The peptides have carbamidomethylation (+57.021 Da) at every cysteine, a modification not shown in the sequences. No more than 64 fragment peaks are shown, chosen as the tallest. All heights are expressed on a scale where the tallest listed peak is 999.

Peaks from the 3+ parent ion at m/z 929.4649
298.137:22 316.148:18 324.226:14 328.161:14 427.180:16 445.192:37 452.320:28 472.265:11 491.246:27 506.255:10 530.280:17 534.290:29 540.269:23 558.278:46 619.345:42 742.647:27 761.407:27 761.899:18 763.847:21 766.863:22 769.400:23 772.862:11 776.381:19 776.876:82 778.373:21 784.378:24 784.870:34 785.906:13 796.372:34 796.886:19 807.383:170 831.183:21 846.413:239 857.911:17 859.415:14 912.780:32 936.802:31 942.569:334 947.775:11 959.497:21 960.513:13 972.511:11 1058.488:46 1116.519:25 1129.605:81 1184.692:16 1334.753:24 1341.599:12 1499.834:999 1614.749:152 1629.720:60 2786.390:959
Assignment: VSHSECVIGFPETTIGLLPGWSGSQK
Confidence in the match: high
Other possibilities: -
Elemental formula: C124H192N32O39S
Theoretical neutral mass: 2785.3745 Da
Precursor mass error: -0.6 ppm
Backbone bonds with an ion: 7 of 25
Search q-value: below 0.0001
Protein's organism: Cuniculiplasma divulgatum
Residues the ladder does not order: V1-F10, P11-T14, P19-W21, S22-K26
Peak annotations: precursor = 2786.390, y8 = 846.413, y11 = 1129.605, b10 = 1116.519, y9 = 959.497, b14-18^2 = 763.847, b16^2 = 857.911, b14^2 = 772.862, y5 = 506.255

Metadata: The sample is from Cuniculiplasma divulgatum. Recorded for this sample: strain: S5 (JCM 30642T); material: cells; medium: modified DSMZ medium 88. The protein sample was treated with trypsin for digestion.